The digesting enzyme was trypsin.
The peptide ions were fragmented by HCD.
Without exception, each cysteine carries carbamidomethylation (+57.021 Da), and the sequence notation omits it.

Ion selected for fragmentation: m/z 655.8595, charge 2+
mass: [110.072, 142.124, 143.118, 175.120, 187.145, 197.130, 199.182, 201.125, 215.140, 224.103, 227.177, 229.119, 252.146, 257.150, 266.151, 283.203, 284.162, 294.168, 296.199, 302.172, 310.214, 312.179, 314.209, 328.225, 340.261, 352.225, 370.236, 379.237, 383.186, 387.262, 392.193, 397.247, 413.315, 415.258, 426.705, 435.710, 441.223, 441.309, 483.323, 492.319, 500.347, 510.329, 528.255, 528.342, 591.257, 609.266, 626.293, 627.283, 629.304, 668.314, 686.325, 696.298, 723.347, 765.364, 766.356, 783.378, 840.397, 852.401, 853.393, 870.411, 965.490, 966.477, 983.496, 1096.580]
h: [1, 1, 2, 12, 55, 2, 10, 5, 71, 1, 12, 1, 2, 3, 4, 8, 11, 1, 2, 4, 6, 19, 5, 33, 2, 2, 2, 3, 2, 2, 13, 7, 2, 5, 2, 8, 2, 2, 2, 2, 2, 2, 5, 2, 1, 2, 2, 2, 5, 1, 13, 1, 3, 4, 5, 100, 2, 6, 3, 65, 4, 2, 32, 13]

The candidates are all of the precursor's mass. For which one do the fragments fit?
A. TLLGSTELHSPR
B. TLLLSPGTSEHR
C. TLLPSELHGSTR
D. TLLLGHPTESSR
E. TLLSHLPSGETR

B, sequence TLLLSPGTSEHR. The b and y ion matches total 5 for A, 16 for B, 5 for C, 8 for D and 6 for E.

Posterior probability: 0.99
Assignments:
- 110.072: immonium H
- 175.120: y1
- 187.145: a2
- 197.130: b2-18
- 199.182: internal LL-28
- 201.125: internal LS
- 215.140: b2
- 227.177: internal LL
- 294.168: y2-18
- 296.199: internal LLS-18
- 310.214: b3-18
- 312.179: y2
- 314.209: internal LLS
- 328.225: b3
- 340.261: internal LLL
- 383.186: y7-18(2+)
- 392.193: y7(2+)
- 413.315: a4
- 426.705: y8-18(2+)
- 435.710: y8(2+)
- 441.223: y3
- 441.309: b4
- 500.347: a5
- 510.329: b5-18
- 528.255: y4
- 528.342: b5
- 609.266: internal PGTSEH
- 629.304: y5
- 668.314: y6-18
- 686.325: y6
- 765.364: y7-18
- 766.356: y7-17
- 783.378: y7
- 852.401: y8-18
- 870.411: y8
- 965.490: y9-18
- 966.477: y9-17
- 983.496: y9
- 1096.580: y10